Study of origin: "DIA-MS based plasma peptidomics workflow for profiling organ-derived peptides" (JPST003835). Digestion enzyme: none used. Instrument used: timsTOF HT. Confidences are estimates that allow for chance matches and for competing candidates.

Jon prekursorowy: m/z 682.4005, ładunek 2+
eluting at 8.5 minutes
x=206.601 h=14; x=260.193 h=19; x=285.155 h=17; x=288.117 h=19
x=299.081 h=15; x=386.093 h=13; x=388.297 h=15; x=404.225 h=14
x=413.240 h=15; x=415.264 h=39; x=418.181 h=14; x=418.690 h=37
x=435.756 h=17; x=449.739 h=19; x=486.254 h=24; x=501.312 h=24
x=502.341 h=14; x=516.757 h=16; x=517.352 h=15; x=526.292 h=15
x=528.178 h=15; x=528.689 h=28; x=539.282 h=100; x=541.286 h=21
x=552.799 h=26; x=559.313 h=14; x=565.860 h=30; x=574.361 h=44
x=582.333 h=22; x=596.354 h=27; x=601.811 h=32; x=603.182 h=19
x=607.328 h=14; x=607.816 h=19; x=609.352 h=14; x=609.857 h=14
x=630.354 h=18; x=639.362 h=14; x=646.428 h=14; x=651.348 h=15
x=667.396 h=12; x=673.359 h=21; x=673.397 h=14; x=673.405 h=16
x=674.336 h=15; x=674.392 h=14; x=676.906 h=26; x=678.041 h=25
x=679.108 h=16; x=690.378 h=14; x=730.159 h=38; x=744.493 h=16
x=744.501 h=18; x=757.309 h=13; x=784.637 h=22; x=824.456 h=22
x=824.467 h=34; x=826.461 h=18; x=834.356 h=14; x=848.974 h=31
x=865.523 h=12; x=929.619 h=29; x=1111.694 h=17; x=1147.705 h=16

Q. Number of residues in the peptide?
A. 12 residues long.

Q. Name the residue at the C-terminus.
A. Lysine, i.e. K.

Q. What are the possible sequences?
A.
1. SEAFGKVKEKLK	firm, 99%

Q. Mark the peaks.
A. 260.193: y2 | 288.117: b3 | 388.297: y3 | 552.799: b10++ | 565.860: y10-NH3++ | 574.361: y10++ | 609.352: b11++ | 609.857: b11++ isotope | 673.397: precursor-H2O++ | 744.501: y6 | 929.619: y8 | 1147.705: y10